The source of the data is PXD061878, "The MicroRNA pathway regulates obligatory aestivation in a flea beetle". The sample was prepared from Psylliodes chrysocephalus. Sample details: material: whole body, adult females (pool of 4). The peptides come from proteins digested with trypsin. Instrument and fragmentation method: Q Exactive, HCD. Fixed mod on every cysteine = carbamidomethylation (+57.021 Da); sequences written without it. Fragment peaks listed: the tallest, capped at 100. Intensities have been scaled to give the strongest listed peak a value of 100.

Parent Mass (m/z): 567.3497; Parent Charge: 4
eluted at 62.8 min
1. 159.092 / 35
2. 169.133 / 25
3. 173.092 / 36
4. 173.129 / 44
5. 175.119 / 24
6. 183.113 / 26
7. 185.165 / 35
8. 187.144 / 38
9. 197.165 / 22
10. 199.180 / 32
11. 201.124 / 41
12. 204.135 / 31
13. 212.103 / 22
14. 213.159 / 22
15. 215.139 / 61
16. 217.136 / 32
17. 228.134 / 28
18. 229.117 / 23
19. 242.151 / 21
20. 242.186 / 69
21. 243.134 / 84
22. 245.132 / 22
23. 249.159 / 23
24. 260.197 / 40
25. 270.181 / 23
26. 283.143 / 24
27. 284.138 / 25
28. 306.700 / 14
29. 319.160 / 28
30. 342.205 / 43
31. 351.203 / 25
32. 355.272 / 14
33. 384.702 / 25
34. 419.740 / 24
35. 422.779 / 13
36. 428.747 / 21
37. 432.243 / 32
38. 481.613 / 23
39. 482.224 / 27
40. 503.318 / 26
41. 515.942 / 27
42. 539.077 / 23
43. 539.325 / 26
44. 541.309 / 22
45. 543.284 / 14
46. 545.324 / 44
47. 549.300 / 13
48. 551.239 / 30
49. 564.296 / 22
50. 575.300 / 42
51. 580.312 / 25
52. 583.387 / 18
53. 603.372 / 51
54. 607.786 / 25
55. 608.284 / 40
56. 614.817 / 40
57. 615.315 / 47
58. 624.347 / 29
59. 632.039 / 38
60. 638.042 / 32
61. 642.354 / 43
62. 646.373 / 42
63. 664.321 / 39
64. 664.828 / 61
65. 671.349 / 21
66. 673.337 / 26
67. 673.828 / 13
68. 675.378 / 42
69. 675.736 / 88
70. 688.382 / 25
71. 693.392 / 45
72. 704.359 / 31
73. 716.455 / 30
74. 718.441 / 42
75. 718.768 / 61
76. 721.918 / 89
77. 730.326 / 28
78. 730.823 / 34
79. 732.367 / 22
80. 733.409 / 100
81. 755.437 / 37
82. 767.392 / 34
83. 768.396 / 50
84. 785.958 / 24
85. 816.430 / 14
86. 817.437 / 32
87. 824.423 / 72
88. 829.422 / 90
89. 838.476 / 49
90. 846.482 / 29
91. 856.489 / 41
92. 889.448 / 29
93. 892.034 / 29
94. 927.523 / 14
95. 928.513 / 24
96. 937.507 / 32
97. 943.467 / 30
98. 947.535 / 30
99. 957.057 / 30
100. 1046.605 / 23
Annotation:
  260.197 y2
  187.144 y3²⁺
  603.372 y5
  716.455 y6
  422.779 y7²⁺
  1046.605 y9
  721.918 y12²⁺
  481.613 y12³⁺
  785.958 y13²⁺
  892.034 y15²⁺
  638.042 y16³⁺
  675.736 y17³⁺
  718.441 y18³⁺
  539.077 y18⁴⁺
  242.186 b2
  355.272 b3
  583.387 b5
  632.039 b16³⁺
  169.133 b3-H2O²⁺
  342.205 internal IEV
  159.092 immonium W
  539.325 y18⁴⁺ iso1
Top hit: IKIEVIKPWISDKLTEILK - high, 99%
PTMs: none | Chemical formula: C108H184N24O28 | Monoisotopic mass: 2265.3712 Da | Mass error: -0.7 ppm | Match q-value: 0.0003 | Source protein: Serine/arginine repetitive matrix protein 1 (PSYICH_LOCUS9087, A0A9P0GAP8) | Protein's organism: Psylliodes chrysocephalus | Measured neutral mass: 2265.370 Da | Residues whose order the peaks leave open: P8-I10, S11-D12, T15-E16, L18-K19